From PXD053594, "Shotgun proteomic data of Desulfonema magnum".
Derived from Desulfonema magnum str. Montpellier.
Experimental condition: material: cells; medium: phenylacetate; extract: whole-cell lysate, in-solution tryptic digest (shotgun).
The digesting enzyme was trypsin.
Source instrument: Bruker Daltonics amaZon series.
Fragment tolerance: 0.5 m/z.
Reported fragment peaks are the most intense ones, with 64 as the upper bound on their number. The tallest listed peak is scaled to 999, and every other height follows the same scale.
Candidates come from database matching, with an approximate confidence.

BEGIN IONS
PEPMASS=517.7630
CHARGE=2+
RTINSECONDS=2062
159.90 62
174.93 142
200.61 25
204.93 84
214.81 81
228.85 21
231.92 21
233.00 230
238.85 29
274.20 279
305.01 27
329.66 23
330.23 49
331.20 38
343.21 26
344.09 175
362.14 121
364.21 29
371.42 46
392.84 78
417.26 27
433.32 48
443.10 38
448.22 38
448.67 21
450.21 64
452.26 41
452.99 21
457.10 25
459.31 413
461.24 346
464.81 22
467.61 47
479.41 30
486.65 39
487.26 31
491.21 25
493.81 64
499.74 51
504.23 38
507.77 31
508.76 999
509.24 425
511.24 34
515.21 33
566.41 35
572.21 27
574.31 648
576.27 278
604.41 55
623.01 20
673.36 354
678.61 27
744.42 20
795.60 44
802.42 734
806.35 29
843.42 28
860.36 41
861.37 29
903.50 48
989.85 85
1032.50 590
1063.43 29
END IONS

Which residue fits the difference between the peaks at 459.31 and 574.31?
The difference is 115.00, which corresponds to aspartate (D), residue mass 115.03.

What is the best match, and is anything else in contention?
#1 MTEVDGQVR, probability 0.99

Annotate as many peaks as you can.
y2 274.20
y4 459.31
y5 574.31
y6 673.36
y7 802.42
y8 903.50
y8^2 452.26
b2 233.00
b3 362.14
b4 461.24
b5 576.27
b8 860.36
b3-H2O 344.09
b7-NH3 744.42
b8-NH3 843.42
precursor-H2O^2 508.76

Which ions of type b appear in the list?
b2, b3, b4, b5 and b8.

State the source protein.
DUF5666 domain-containing protein (dnm_004990, A0A975BFF6), residues 177 to 185.

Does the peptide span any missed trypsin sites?
Zero.

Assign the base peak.
m/z 508.76: precursor-H2O^2, the whole peptide after loss of water.